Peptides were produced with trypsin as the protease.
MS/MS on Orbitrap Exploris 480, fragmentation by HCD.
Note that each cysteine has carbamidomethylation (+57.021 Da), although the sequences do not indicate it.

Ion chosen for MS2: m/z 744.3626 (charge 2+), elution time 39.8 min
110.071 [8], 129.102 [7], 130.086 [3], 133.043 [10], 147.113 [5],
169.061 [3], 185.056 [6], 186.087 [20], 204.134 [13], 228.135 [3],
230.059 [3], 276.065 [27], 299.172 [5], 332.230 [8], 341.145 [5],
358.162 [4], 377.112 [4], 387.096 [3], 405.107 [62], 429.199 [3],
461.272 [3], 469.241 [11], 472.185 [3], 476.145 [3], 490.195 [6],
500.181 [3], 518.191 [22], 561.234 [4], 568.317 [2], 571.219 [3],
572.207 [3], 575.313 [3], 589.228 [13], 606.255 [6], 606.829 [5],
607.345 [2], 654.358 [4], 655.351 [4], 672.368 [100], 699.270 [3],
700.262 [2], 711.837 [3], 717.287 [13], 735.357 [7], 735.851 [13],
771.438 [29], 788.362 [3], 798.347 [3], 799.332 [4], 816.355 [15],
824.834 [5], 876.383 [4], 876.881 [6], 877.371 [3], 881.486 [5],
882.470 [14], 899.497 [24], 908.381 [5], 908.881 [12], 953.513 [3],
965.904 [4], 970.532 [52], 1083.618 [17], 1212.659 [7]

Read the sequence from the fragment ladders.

Precursor (2+) at m/z 744.3626: neutral mass 1486.711 Da.

y ladder as read from the C-terminus, with water plus a proton (19.018) as the base:
y1 147.113: +128.095 = K
y2 204.134: +57.021 = G
y3 332.230: +128.096 = K
y4 461.272: +129.042 = E
y5 575.313: +114.041 = N
y6 672.368: +97.055 = P
y7 771.438: +99.070 = V
y8 899.497: +128.059 = Q
y9 970.532: +71.035 = A
y10 1083.618: +113.086 = L/I
y11 1212.659: +129.041 = E
What is left from the last y ion to MH+: 275.06 = a gap that may be C(+57.02) + D (this step gives no order)

b-ion series, N-terminus onward, starting at 1.007 (a proton):
b2 276.065: +275.058 = a gap that may be C(+57.02) + D (this step gives no order)
b3 405.107: +129.042 = E
b4 518.191: +113.084 = L/I
b5 589.228: +71.037 = A
b6 717.287: +128.059 = Q
b7 816.355: +99.068 = V

The steps fix [gap 275.058]ELAQVPNEKGK, where a mass stands for residues that they leave open. Mass does not tell L from I, so L stands for either.

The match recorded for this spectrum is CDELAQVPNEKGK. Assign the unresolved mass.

C[Carbamidomethyl]D accounts for the 275.058 gap (calc. 275.058).
Its calculated mass is 1486.709 Da, and the precursor gives 1486.711.

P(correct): 99%
Matched peaks: {"y1-H2O": 129.10, "y1-NH3": 130.09, "a1": 133.04, "y1": 147.11, "y2": 204.13, "internal QV": 228.14, "b2": 276.07, "internal AQV": 299.17, "y3": 332.23, "internal PNE": 341.15, "internal DEL": 358.16, "a3": 377.11, "b3-H2O": 387.10, "b3": 405.11, "internal DELA": 429.20, "y4": 461.27, "internal PNEK": 469.24, "a4": 490.20, "b4-H2O": 500.18, "b4": 518.19, "a5": 561.23, "b5-H2O": 571.22, "y5": 575.31, "b5": 589.23, "y11(2+)": 606.83, "y6-H2O": 654.36, "y6": 672.37, "b6-H2O": 699.27, "b6-NH3": 700.26, "b6": 717.29, "prec-H2O(2+)": 735.36, "prec-NH3(2+)": 735.85, "y7": 771.44, "a7": 788.36, "b7-H2O": 798.35, "b7-NH3": 799.33, "b7": 816.36, "y8-H2O": 881.49, "y8-NH3": 882.47, "y8": 899.50, "y9-NH3": 953.51, "y9": 970.53, "y10": 1083.62, "y11": 1212.66}